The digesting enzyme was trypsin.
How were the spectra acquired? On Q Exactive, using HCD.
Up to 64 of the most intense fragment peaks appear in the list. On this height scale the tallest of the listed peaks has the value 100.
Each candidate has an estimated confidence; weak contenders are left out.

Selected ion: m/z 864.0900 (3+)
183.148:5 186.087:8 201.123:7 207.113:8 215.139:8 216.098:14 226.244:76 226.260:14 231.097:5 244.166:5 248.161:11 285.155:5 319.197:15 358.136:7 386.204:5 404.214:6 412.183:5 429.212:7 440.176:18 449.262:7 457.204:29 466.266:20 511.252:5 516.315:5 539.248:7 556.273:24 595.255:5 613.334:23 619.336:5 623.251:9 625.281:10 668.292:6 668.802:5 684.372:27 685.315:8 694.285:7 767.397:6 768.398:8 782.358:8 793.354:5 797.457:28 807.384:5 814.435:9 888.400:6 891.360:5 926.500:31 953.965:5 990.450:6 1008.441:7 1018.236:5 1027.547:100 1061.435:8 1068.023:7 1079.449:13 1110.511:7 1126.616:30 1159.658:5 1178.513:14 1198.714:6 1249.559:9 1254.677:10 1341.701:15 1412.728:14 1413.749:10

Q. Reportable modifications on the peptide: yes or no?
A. Reportable modification: yes; carbamidomethylation on C8.

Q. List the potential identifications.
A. GDANVVEC[Carbamidomethyl]SFVASQVTELAFFATK
Estimated probability: 99%

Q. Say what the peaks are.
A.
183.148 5 none
186.087 8 int(AN)
201.123 7 int(VT)
207.113 8 none
215.139 8 none
216.098 14 a3
226.244 76 none
226.260 14 none
231.097 5 int(TE)
244.166 5 none
248.161 11 y2
285.155 5 int(ANV)
319.197 15 y3
358.136 7 b4
386.204 5 int(VASQ)
404.214 6 none
412.183 5 none
429.212 7 a5
440.176 18 b5-NH3
449.262 7 none
457.204 29 b5
466.266 20 y4
511.252 5 none
516.315 5 none
539.248 7 b6-NH3
556.273 24 b6
595.255 5 none
613.334 23 y5
619.336 5 none
623.251 9 none
625.281 10 none
668.292 6 b7-NH3
668.802 5 none
684.372 27 y6
685.315 8 b7
694.285 7 none
767.397 6 none
768.398 8 none
782.358 8 none
793.354 5 none
797.457 28 y7
807.384 5 none
814.435 9 none
888.400 6 none
891.360 5 none
926.500 31 y8
953.965 5 none
990.450 6 none
1008.441 7 none
1018.236 5 none
1027.547 100 y9
1061.435 8 b10-H2O
1068.023 7 none
1079.449 13 b10
1110.511 7 none
1126.616 30 y10
1159.658 5 none
1178.513 14 b11
1198.714 6 none
1249.559 9 b12
1254.677 10 y11
1341.701 15 y12
1412.728 14 none
1413.749 10 none

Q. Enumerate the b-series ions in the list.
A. b4, b5, b6, b7, b10, b11 and b12.

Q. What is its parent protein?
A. Malate dehydrogenase 2, peroxisomal (PMDH2, Q9ZP05), residues 286 to 309; it is shared, with other genes numbering 1.